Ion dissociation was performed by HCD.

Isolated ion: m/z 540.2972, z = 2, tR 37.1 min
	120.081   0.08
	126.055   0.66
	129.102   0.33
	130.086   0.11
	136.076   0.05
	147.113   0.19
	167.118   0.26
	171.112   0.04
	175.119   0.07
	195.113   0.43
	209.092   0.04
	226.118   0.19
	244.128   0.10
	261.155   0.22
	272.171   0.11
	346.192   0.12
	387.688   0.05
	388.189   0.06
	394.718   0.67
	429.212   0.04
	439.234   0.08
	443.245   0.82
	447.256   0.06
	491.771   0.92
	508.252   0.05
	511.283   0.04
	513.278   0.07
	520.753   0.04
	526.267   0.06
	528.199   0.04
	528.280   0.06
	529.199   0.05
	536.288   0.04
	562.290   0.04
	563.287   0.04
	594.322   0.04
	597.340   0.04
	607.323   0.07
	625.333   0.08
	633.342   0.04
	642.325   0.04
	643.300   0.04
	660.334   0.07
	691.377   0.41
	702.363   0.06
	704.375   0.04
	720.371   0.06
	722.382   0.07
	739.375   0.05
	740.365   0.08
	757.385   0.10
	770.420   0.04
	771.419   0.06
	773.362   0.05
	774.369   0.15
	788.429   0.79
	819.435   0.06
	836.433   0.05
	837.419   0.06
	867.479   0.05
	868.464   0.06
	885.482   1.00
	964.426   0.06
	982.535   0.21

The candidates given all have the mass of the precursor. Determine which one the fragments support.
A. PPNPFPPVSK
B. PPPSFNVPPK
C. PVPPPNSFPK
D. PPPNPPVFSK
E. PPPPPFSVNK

E fits best. b and y ions that find a matching peak: 6 for A, 11 for B, 4 for C, 8 for D and 16 for E.

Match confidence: 99%
Assignments: 147.113 y1, 261.155 y2, 447.256 y4, 594.322 y5, 691.377 y6, 346.192 y6 2+, 788.429 y7, 394.718 y7 2+, 885.482 y8, 443.245 y8 2+, 982.535 y9, 491.771 y9 2+, 195.113 b2, 633.342 b6, 720.371 b7, 819.435 b8, 129.102 y1-H2O, 130.086 y1-NH3, 244.128 y2-NH3, 770.420 y7-H2O, 867.479 y8-H2O, 702.363 b7-H2O, 167.118 a2, 429.212 int PPFS, 439.234 int PPPF, 526.267 int PPPFS, 528.280 int PPFSV, 536.288 int PPPPF, 625.333 int PPPFSV, 642.325 int PPFSVN, 120.081 imm. F